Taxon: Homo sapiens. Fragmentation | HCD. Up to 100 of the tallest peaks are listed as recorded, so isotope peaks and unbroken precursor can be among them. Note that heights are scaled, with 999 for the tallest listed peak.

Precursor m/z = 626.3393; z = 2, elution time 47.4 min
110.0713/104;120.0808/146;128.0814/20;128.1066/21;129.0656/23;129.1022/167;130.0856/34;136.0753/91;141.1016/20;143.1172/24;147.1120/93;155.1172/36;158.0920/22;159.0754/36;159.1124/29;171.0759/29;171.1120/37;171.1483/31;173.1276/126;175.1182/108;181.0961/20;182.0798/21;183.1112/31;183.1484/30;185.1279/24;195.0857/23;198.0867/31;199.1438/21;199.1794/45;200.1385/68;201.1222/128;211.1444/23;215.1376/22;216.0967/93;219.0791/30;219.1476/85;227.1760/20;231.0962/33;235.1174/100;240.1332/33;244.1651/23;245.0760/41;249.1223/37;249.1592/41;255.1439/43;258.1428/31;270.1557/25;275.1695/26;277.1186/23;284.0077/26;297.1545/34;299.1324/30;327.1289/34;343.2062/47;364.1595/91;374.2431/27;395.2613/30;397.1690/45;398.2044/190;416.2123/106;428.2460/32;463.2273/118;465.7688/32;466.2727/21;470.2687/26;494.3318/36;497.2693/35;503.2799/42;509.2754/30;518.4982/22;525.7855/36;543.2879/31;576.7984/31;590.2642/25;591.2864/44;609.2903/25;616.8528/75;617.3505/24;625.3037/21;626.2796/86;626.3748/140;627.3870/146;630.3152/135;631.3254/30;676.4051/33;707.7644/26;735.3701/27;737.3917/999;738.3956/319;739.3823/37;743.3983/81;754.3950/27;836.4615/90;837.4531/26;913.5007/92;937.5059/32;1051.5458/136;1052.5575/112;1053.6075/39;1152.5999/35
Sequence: VTNTVPHEVQK
Chance of being right: 0.99
Lower-ranked matches: none
PTMs: none
Chemical formula: C54H90N16O18
Protein: Phosphoribosyl pyrophosphate synthase-associated protein 1 (PRPSAP1, Q14558)
Location: 307-317
Protein's organism: Homo sapiens
Precursor neutral mass: 1250.664 Da
Peak annotations: 737.3917 y6, 738.3956 y6 iso1, 398.2044 b4-H2O, 129.1022 y1-H2O, 1051.5458 y9, 201.1222 b2, 173.1276 a2, 463.2273 int. VPHE, 1052.5575 y9 iso1, 416.2123 b4, 110.0713 imm. H, 235.1174 int. PH, 216.0967 int. TN, 147.1120 y1, 364.1595 int. PHE, 836.4615 y7, 591.2864 int. PHEVQ, 503.2799 y4, 497.2693 b5-H2O, 1152.5999 y10, 130.0856 y1-NH3, 297.1545 b3-H2O, 937.5059 y8, 576.7984 y10²⁺, 183.1112 b2-H2O, 198.0867 int. TN-H2O, 258.1428 y2-NH3, 374.2431 y3, 275.1695 y2